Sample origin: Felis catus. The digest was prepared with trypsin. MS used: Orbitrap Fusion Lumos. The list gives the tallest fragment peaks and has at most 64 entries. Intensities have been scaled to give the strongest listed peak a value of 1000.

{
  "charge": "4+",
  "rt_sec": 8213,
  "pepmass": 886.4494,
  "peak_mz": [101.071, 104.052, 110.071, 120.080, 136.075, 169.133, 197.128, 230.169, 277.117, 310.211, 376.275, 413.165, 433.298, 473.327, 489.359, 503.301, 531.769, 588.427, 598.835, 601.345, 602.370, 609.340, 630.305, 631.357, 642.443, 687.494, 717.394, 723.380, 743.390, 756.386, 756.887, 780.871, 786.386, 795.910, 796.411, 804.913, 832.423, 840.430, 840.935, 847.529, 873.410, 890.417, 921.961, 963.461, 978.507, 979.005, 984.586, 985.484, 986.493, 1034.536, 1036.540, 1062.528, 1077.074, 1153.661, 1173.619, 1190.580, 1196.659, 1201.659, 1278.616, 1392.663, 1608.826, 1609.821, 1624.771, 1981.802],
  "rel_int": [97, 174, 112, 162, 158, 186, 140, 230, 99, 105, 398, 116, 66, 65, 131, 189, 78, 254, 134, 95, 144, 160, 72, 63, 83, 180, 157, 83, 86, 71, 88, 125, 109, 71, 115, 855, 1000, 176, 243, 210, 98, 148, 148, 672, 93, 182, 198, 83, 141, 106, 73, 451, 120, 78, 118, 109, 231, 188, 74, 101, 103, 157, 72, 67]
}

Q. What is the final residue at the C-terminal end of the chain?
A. The residue is lysine (K).

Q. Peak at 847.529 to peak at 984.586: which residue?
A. The separation is 137.057, consistent with histidine (H) at residue mass 137.059.

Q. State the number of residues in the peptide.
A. A total of 28 residues.

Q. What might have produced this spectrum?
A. (+229.16)-SSVVDDMVQSNPVLYAPGEEPDHC(+57.02)VVIK(+229.16) - 99%

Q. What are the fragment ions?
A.
* 101.071 = Q immonium
* 104.052 = M immonium
* 110.071 = H immonium
* 136.075 = Y immonium
* 169.133 = int(PV-CO)
* 197.128 = int(PV)
* 230.169 = whole tag
* 310.211 = int(PVL)
* 376.275 = y1
* 413.165 = int(PGEE)
* 489.359 = y2
* 503.301 = b3
* 588.427 = y3
* 598.835 = y8^2
* 602.370 = b4
* 687.494 = y4
* 717.394 = b5
* 756.386 = y11^2
* 756.887 = y11^2 13C
* 795.910 = y12-H2O^2
* 796.411 = y12-H2O^2 13C
* 804.913 = y12^2
* 832.423 = b6
* 840.430 = y13^2
* 840.935 = y13^2 13C
* 847.529 = y5
* 921.961 = y14^2
* 963.461 = b7
* 978.507 = y15^2
* 979.005 = y15^2 13C
* 984.586 = y6
* 1034.536 = a8
* 1062.528 = b8
* 1190.580 = b9
* 1196.659 = y8
* 1608.826 = y12
* 1609.821 = y12 13C

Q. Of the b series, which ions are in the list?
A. b3, b4, b5, b6, b7, b8 and b9.

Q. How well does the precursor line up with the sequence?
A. Referenced to the computed m/z of 886.4532, the error is -4.3 ppm.